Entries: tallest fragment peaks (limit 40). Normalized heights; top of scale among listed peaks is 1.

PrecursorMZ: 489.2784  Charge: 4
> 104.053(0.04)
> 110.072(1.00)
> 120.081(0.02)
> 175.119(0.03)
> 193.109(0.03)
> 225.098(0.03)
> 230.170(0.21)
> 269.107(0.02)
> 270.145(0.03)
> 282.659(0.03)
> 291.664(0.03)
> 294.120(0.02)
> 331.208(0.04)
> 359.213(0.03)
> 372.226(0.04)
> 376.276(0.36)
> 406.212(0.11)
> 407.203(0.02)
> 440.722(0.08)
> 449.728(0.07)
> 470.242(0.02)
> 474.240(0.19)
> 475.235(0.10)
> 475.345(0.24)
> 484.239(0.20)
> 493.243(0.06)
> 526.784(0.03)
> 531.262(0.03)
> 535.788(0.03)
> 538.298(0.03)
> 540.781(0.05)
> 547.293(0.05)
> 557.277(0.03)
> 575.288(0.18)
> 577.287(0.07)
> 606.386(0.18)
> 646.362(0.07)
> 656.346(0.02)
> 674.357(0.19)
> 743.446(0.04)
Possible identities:
1. [TMT6plex]-EDTVHSSILHMVK[TMT6plex]	very strong
PTMs: a TMT 6/10/11-plex tag on the N-terminus and a TMT 6/10/11-plex tag on K13
Chemical formula: C80[13C]8H146N20[15N]2O25S
Theoretical neutral mass: 1953.0759 Da
Share of listed intensity explained: 86%
Cleavages seen: 11 of 12
Precursor neutral mass: 1953.084 Da
Assigned peaks: 110.072 (immonium H), 376.276 (y1), 475.345 (y2), 230.170 (tag ion), 484.239 (b7-H2O²⁺), 674.357 (b4), 474.240 (b2), 575.288 (b3), 606.386 (y3), 406.212 (b5²⁺), 440.722 (b6-H2O²⁺), 449.728 (b6²⁺), 646.362 (a4), 493.243 (b7²⁺), 547.293 (a3), 540.781 (b8-H2O²⁺), 743.446 (y4), 104.053 (immonium M), 372.226 (y4²⁺), 557.277 (b3-H2O), 359.213 (b1), 225.098 (internal HS), 269.107 (internal HM), 656.346 (b4-H2O)

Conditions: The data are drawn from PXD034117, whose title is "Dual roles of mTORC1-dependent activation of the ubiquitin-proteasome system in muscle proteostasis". The origin of the sample is Mus musculus. Conditions of this sample: material: skeletal muscle. The sample was digested using trypsin. Instrument of acquisition: Q Exactive HF.